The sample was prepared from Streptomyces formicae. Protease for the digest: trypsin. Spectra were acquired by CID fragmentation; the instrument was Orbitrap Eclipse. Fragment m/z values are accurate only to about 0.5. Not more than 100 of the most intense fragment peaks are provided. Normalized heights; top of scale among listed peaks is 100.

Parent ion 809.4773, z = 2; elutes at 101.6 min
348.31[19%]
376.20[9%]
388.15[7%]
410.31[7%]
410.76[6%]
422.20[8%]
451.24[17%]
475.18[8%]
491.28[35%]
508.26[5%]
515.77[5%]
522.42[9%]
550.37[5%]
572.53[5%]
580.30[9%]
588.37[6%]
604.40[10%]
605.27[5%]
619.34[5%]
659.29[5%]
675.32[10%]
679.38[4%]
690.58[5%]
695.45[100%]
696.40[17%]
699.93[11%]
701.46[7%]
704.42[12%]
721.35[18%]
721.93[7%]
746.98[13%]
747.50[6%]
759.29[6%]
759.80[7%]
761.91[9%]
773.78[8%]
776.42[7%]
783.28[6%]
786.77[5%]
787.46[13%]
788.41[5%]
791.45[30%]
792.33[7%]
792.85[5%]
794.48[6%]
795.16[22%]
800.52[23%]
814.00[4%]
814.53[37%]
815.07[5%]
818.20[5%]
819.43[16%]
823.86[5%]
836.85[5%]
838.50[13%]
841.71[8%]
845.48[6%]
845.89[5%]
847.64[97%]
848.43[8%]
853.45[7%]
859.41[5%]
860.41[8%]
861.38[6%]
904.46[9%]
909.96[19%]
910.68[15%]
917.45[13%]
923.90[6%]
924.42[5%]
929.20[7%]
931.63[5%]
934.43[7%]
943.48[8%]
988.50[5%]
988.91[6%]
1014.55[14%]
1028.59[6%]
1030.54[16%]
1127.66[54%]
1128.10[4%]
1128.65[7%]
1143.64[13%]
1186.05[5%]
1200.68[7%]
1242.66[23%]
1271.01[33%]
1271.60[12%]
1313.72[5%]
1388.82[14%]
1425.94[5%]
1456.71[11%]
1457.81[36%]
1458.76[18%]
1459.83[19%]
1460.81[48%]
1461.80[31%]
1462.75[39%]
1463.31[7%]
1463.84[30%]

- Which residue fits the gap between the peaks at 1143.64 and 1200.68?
  A difference of 57.04 is observed; it matches glycine (G), residue mass 57.02.

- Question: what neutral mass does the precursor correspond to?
  Applying (m/z − 1.00728) × 2 yields 1616.940 Da.

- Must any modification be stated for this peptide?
  Yes. To be listed: a TMTpro tag on the N-terminus.

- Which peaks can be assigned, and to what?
    475.18 y5
  588.37 y6
  701.46 y7
  814.53 y8
  943.48 y9
  1014.55 y10
  1127.66 y11
  1242.66 y12
  376.20 b1
  491.28 b2
  604.40 b3
  675.32 b4
  917.45 b6
  1030.54 b7
  1143.64 b8
  1200.68 b9
  1271.60 b10
  348.31 a1
  776.42 a5
  800.52 parent-H2O 2+

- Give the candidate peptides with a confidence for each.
  1. [TMTpro]-ADLAELLLGATAR [very high]

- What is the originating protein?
  NTP pyrophosphohydrolase including oxidative damage repair enzyme (KY5_6768c, A0A291QJV1), residues 129 to 141.

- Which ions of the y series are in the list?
  y5, y6, y7, y8, y9, y10, y11 and y12.

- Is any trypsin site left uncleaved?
  There are none.

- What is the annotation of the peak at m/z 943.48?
  The signal at m/z 943.48 is annotated y9: the last 9 residues (ELLLGATAR), charge 1+.